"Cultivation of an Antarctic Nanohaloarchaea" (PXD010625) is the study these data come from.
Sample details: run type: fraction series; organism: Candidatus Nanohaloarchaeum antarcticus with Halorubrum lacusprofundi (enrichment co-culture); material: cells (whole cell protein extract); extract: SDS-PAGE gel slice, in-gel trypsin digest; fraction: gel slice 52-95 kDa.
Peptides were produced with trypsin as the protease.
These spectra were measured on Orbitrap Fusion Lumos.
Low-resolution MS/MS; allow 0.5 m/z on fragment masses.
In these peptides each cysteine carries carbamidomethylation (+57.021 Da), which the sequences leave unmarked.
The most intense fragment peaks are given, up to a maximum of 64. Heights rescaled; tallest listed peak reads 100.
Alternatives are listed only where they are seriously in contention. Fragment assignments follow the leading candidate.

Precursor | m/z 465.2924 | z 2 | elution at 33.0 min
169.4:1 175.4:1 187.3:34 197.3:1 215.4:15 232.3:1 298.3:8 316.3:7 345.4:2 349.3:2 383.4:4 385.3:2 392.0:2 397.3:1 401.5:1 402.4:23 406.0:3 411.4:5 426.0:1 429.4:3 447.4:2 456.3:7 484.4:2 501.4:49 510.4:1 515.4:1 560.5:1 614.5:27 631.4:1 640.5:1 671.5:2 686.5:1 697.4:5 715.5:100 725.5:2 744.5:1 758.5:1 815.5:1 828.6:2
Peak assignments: 345.4 is y3 +LGR, 402.4 is y4 +G, 501.4 is y5 +V, 614.5 is y6 +I, 715.5 is y7 +T, 828.6 is y8 +L, 215.4 is b2 +TL, 316.3 is b3 +T, 429.4 is b4 +I, 697.4 is y7-H2O, 349.3 is y7-H2O^2+, 406.0 is y8-H2O^2+, 298.3 is b3-H2O, 411.4 is b4-H2O, 187.3 is a2, 456.3 is prec-H2O^2+
Putative IDs:
1) TLTIVGLGR [almost certain]
Modified residues: none
Mass error: -0.3 ppm
Intensity explained: 89%
Bond coverage: 6 of 8
Precursor neutral mass: 928.570 Da